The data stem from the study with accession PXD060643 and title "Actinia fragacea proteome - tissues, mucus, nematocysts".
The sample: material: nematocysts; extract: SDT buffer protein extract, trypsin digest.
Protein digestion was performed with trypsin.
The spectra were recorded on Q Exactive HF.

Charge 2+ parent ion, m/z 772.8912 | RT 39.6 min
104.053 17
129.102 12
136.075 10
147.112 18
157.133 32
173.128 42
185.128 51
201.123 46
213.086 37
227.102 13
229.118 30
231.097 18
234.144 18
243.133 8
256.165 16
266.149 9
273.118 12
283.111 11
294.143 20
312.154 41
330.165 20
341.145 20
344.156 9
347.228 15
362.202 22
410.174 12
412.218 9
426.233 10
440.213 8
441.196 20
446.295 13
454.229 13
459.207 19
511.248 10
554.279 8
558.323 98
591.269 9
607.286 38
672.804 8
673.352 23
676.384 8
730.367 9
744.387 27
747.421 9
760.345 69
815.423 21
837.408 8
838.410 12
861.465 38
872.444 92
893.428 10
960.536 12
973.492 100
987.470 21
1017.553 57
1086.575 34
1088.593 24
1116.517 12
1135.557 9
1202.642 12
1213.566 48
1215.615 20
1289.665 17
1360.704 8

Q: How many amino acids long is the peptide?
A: The peptide has 16 residues.

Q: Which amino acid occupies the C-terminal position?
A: It is lysine (K).

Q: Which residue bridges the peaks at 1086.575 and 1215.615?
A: Here the gap is 129.040, a match for glutamate (E) with its residue mass of 129.043.

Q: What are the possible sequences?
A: ETVELTGAADPVSGAK
Posterior probability: 99%
Not ruled out: none in contention

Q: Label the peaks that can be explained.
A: 129.10 (y1-H2O) | 147.11 (y1) | 201.12 (y2-NH3) | 213.09 (b2-H2O) | 229.12 (int. VE) | 231.10 (b2) | 243.13 (int. EL) | 312.15 (b3-H2O) | 330.17 (b3) | 362.20 (y4) | 412.22 (int. PVSGA) | 441.20 (b4-H2O) | 459.21 (b4) | 554.28 (b5-H2O) | 558.32 (y6) | 744.39 (y8) | 815.42 (y9) | 973.49 (y11) | 1086.58 (y12) | 1215.62 (y13)
Probably mixed in: ALASNAGVNATEVISK, charge 2, m/z 772.92; its peaks: 185.13 (b2) | 234.14 (y2) | 256.17 (b3) | 347.23 (y3) | 446.30 (y4) | 676.38 (y6) | 747.42 (y7) | 861.47 (y8) | 960.54 (y9) | 1017.55 (y10) | 1088.59 (y11) | 1202.64 (y12) | 1289.67 (y13) | 1360.70 (y14)